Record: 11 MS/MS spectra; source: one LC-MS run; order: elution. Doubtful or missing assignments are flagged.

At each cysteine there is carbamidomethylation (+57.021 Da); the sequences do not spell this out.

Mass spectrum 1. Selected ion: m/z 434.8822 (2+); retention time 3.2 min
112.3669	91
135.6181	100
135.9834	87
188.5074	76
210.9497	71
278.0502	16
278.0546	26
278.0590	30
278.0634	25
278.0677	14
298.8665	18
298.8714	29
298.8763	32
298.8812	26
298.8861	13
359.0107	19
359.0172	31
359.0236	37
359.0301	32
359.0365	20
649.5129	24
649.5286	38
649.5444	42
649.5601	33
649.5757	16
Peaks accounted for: -
Putative IDs: unknown

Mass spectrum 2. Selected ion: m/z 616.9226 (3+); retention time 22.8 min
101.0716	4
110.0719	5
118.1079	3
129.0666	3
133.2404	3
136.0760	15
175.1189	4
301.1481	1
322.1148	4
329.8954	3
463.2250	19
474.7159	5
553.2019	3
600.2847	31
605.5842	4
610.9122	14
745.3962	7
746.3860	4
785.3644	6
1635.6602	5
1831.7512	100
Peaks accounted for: -
Putative IDs: not identified

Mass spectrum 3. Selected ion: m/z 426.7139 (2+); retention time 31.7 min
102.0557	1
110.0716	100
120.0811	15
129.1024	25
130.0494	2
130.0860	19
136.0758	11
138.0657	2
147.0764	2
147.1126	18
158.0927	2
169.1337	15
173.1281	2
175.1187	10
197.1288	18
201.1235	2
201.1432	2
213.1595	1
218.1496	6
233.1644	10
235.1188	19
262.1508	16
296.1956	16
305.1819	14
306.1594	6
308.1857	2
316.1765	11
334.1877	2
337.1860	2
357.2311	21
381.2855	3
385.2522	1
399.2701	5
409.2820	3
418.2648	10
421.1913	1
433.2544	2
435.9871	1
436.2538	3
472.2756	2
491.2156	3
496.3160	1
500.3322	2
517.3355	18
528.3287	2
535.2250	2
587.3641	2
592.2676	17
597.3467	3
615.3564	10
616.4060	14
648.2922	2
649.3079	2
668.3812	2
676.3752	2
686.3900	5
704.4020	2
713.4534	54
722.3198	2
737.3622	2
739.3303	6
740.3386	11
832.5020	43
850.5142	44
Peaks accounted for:
175.1187 → y1 +R
262.1508 → y2 +S
491.2156 → y4 +ND
592.2676 → y5 +T
739.3303 → y6 +F
158.0927 → y1-NH3
233.1644 → a2
120.0811 → imm(F)
Putative IDs:
1) IFTNDSR, probability 0.80
2) other, probability 0.20
Looks chimeric with: HPVVISAK [z=2] - y1 147.1126, y2 218.1496, b2 235.1188, y3 305.1819, b3 334.1877, y4 418.2648, b4 433.2544, y5 517.3355, y6 616.4060, y7 713.4534

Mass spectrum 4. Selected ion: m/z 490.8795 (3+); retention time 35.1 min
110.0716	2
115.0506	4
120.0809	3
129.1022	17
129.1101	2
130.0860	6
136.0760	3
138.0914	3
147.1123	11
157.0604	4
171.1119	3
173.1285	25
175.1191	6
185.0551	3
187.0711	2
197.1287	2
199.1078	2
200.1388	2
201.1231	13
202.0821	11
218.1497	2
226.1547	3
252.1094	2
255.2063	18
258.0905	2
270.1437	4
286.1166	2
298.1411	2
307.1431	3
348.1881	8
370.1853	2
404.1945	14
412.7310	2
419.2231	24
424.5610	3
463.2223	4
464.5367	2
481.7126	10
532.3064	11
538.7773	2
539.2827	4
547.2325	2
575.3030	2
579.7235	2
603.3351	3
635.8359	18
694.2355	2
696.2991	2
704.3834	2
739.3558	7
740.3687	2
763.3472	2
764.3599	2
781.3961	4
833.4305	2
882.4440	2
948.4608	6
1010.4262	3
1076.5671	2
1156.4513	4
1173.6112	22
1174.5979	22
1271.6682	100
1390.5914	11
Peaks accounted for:
147.1123 → y1 +K
307.1431 → y2 +C
404.1945 → y3 +P
603.3351 → y5 +AK
763.3472 → y6 +C
1156.4513 → y9 +MDM(ox)
202.0821 → b2 +SN
129.1022 → y1-H2O
130.0860 → y1-NH3
185.0551 → b2-NH3
298.1411 → b3-NH3
Putative IDs:
1) SNIMDM(ox)CAKPCK, probability 0.45
2) SNIM(ox)DMCAKPCK, probability 0.45
These differ only in where the modification sits.
Looks chimeric with: VTPPKDETAIAGGSK [z=3] - b2 201.1231, y4 348.1881, y5 419.2231, y6 532.3064, y9 833.4305, y10 948.4608, y12 1173.6112

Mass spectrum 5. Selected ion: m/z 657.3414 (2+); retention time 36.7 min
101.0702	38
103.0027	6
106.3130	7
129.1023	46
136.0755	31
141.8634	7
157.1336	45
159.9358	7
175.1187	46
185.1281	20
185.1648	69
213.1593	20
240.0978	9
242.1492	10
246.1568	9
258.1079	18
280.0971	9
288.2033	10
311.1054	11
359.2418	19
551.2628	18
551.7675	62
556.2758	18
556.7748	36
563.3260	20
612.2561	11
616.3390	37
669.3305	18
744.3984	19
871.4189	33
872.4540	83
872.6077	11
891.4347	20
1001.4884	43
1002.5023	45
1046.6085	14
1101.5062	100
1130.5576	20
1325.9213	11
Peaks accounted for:
175.1187 → y1 +R
246.1568 → y2 +A
359.2418 → y3 +L
616.3390 → y5 +QE
744.3984 → y6 +Q
872.4540 → y7 +Q
1001.4884 → y8 +E
185.1281 → b2 +AL
556.2758 → y9-H2O²⁺
556.7748 → y9-NH3²⁺
157.1336 → a2
101.0702 → imm(Q)
Putative IDs:
1) ALQEQQQELAR, probability 0.98

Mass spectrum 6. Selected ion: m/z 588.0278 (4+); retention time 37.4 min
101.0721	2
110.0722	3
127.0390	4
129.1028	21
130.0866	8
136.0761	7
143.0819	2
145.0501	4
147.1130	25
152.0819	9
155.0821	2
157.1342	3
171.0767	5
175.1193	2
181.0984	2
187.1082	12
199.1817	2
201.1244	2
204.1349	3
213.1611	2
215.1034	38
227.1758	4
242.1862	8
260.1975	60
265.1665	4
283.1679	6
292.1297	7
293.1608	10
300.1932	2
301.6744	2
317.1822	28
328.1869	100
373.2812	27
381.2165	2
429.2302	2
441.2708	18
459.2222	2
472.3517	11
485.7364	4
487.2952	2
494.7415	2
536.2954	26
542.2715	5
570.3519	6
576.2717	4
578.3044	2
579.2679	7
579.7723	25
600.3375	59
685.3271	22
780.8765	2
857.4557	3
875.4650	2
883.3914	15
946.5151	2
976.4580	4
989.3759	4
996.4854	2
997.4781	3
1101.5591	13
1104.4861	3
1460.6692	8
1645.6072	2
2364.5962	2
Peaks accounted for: -
Putative IDs: not identified

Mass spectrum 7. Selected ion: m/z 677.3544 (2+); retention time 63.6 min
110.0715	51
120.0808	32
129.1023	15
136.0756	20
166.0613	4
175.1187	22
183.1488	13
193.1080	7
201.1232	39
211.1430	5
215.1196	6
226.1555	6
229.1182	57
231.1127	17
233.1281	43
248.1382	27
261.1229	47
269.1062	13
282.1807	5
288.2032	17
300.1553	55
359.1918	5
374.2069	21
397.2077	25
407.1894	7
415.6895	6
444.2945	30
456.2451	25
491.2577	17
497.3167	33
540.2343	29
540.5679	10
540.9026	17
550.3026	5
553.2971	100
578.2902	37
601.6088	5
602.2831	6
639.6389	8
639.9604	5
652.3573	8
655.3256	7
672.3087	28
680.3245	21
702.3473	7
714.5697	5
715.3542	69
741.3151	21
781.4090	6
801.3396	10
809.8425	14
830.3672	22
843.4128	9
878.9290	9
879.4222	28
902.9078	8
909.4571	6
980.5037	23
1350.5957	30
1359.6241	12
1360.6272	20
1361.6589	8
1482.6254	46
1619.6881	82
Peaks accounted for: -
Putative IDs: none found
Some peaks fit a peptide that may have been co-isolated: DLAIHMYDEIDHSTTNR [z=3] - y1 175.1187, b2 229.1182, b3 300.1553, y4 491.2577, b5 550.3026, y5 578.2902, y11 1350.5957

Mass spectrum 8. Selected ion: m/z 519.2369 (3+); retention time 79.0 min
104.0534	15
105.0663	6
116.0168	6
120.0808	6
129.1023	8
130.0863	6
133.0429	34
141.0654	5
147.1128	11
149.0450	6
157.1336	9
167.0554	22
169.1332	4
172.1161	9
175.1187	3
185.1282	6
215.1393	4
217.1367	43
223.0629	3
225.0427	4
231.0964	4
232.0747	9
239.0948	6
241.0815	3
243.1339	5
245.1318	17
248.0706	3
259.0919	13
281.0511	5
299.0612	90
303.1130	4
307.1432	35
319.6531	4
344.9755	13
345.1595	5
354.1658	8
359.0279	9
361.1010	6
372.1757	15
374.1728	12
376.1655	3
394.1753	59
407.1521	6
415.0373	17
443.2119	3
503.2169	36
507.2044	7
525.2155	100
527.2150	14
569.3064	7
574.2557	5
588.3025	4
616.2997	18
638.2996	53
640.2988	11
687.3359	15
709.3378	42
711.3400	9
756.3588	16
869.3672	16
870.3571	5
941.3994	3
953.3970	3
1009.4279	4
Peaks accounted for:
147.1128 → y1 +K
307.1432 → y2 +C
394.1753 → y3 +S
525.2155 → y4 +M
638.2996 → y5 +I
319.6531 → y5²⁺
709.3378 → y6 +A
869.3672 → y7 +C
245.1318 → b2 +MI
374.1728 → b3 +E
503.2169 → b4 +E
616.2997 → b5 +I
687.3359 → b6 +A
129.1023 → y1-H2O
130.0863 → y1-NH3
376.1655 → y3-H2O
507.2044 → y4-H2O
217.1367 → a2
588.3025 → a5
157.1336 → IA-CO internal
185.1282 → IA internal
215.1393 → IE-CO internal
231.0964 → EE-CO internal
232.0747 → AC internal
241.0815 → EE-H2O internal
243.1339 → IE internal
248.0706 → SC internal
259.0919 → EE internal
303.1130 → ACA internal
345.1595 → IAC internal
354.1658 → IEE-H2O internal
372.1757 → IEE internal
443.2119 → EEIA internal
104.0534 → imm(M)
133.0429 → imm(C(cam))
Putative IDs:
1) MIEEIACAIMSCK, probability 0.99

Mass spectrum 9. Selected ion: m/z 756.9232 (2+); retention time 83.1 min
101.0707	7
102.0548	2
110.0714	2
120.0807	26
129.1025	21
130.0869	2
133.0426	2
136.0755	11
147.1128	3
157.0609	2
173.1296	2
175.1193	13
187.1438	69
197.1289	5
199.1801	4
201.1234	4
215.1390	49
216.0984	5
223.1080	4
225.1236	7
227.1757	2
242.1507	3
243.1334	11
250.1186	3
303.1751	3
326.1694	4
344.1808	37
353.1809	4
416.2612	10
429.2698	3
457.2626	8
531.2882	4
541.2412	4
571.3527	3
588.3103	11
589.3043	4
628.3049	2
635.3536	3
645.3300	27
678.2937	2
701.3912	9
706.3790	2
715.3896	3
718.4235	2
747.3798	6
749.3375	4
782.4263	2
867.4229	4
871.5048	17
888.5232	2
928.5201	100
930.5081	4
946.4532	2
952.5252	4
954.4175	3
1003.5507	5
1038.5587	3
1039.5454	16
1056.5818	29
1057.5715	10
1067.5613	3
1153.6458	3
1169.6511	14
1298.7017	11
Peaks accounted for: -
Putative IDs: unidentified

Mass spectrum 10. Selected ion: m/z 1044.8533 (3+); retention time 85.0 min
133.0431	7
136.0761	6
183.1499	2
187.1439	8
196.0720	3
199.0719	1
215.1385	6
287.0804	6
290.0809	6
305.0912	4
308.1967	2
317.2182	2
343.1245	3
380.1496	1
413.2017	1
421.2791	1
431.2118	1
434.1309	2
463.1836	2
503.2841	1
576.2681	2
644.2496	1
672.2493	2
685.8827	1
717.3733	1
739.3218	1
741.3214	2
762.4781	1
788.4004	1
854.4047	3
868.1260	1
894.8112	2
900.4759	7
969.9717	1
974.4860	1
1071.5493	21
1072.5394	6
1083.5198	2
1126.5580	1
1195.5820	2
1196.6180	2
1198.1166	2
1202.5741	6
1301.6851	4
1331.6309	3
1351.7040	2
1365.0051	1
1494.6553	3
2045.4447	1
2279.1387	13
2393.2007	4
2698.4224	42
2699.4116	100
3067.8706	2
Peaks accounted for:
317.2182 → y3 +LGK
1083.5198 → y19²⁺
2279.1387 → y20 +L
1196.6180 → y21²⁺ +I
1301.6851 → y23²⁺ +PI
2699.4116 → y24 +P
305.0912 → b3 +GSC
434.1309 → b4 +E
741.3214 → b7 +PPI
854.4047 → b8 +I
287.0804 → b3-H2O
290.0809 → CE internal
308.1967 → PPI internal
421.2791 → PPII internal
133.0431 → imm(C(cam))
136.0761 → imm(Y)
Putative IDs:
1) GSCEPPIILEVSYCGTSPEERPILMLGK, probability 0.90

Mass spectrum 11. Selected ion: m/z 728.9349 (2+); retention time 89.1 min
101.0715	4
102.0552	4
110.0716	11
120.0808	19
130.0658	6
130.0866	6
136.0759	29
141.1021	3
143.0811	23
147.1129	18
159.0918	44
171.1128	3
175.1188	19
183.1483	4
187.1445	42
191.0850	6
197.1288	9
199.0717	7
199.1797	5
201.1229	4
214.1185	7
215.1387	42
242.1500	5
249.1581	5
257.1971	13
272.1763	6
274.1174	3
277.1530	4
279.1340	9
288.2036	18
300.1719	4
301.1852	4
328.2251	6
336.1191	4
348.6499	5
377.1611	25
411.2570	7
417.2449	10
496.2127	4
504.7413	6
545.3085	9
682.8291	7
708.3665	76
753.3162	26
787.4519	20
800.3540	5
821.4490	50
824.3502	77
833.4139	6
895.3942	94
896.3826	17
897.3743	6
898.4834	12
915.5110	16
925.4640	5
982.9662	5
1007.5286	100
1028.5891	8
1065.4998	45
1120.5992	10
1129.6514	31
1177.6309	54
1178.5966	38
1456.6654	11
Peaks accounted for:
147.1129 → y1 +K
787.4519 → y7
915.5110 → y8 +Q
1028.5891 → y9 +I
1129.6514 → y10 +T
215.1387 → b2 +TL
328.2251 → b3 +I
130.0866 → y1-NH3
898.4834 → y8-NH3
197.1288 → b2-H2O
411.2570 → b4-H2O
187.1445 → a2
101.0715 → imm(Q)
102.0552 → imm(E)
Putative IDs:
1) TLITIQGLDEILK, probability 0.95

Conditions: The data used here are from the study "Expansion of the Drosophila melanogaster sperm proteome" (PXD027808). Sample origin: Drosophila melanogaster. Conditions of this sample: strain: w1118; material: sperm from seminal vesicles; time: 7 days old; medium: cornmeal medium. The proteins had been digested by trypsin. MS instrument: Q Exactive.